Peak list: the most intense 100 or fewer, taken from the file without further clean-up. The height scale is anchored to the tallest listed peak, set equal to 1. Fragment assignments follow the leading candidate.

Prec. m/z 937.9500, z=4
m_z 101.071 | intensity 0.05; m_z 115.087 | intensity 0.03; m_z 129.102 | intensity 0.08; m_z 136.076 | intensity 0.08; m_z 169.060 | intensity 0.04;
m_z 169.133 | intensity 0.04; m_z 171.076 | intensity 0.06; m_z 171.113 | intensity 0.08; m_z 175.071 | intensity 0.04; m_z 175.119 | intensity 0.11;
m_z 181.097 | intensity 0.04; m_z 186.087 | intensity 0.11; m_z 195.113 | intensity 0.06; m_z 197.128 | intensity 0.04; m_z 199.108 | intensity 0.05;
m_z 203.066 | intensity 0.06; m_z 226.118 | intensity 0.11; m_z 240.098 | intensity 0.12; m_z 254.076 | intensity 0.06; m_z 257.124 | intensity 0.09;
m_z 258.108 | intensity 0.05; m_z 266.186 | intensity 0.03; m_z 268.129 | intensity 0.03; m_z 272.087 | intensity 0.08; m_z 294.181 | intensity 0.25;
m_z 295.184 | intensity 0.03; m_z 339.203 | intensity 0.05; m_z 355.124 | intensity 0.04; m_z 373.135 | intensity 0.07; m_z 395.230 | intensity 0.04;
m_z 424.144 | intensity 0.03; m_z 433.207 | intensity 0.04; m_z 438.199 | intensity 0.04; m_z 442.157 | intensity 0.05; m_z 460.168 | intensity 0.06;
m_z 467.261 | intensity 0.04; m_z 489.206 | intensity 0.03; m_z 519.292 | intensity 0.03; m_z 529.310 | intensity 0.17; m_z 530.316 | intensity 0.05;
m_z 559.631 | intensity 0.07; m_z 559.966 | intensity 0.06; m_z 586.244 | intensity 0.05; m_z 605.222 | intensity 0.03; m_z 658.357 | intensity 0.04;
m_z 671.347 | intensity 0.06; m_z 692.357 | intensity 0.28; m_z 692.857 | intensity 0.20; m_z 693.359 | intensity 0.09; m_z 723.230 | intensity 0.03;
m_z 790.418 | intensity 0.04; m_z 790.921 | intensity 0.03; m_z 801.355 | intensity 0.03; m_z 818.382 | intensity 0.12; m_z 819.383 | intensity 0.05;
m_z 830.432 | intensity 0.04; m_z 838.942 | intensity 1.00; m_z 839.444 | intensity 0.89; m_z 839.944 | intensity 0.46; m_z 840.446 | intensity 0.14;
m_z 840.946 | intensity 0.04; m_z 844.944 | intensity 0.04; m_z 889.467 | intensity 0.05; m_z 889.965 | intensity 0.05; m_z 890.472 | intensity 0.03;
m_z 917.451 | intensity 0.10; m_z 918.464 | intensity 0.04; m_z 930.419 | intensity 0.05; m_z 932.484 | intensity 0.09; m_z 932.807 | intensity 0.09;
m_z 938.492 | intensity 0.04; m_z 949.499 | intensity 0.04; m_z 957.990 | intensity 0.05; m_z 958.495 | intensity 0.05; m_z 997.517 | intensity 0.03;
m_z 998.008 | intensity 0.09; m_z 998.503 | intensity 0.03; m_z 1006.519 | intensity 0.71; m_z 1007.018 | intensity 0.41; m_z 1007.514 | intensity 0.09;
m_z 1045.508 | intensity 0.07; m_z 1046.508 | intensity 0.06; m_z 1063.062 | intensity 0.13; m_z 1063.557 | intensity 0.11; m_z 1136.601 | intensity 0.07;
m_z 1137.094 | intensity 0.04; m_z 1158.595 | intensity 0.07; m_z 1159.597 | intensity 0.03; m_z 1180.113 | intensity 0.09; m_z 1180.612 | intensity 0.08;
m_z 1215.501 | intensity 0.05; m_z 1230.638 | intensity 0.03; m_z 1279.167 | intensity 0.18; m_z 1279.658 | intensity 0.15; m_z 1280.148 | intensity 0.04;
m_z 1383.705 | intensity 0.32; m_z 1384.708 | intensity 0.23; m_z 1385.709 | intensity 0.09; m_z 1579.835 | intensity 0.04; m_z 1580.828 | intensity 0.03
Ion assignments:
101.071  immonium Q
136.076  immonium Y
169.133  int PV-CO
171.113  int VA
175.071  a2
175.119  y1
181.097  int TP-H2O
186.087  int GQ
195.113  int PP
197.128  int PV
199.108  int TP
203.066  b2
226.118  int PQ
240.098  int QE-H2O
258.108  int QE
272.087  b3-H2O
294.181  int PPV
295.184  int PPV+i
339.203  int PQL
373.135  b4-H2O
395.230  int TPPV
460.168  b5-H2O
467.261  int PQLQ
519.292  int PPVPQ
529.310  y4
530.316  y4+i
559.631  y14^3
559.966  y14^3+i
586.244  int PSSGQE
658.357  y5
692.357  y11^2
692.857  y11^2+i
693.359  y11^2+2i
790.418  y13^2
790.921  y13^2+i
801.355  y6-NH3
818.382  y6
819.383  y6+i
830.432  y14-NH3^2
838.942  y14^2
839.444  y14^2+i
839.944  y14^2+2i
840.446  y14^2+3i
889.467  y15^2
889.965  y15^2+i
890.472  y15^2+2i
917.451  y7
1045.508  y8
1046.508  y8+i
1158.595  y9
1159.597  y9+i
1215.501  b11
1383.705  y11
1384.708  y11+i
1385.709  y11+2i
1579.835  y13
1580.828  y13+i
Proposed peptide: DSSTSYTETKDPSSGQEVATPPVPQLQVC(+57.02)EPKER picked at isotope +1 (prob. 90%)
PTMs: carbamidomethylation on C29 | Elemental formula: C157H251N43O61S | Matched intensity: 65% | Backbone bonds with an ion: 13 of 33 | Precursor neutral mass: 3747.771 Da (M+1 peak)

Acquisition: The sample material stems from Homo sapiens. The sample: material: peripheral blood mononuclear cells; treatment: inflammatory stimulation plus dexamethasone; extract: nuclear proteins; method: Q Exactive LC-MS/MS. Digested with trypsin. Frag. method: HCD.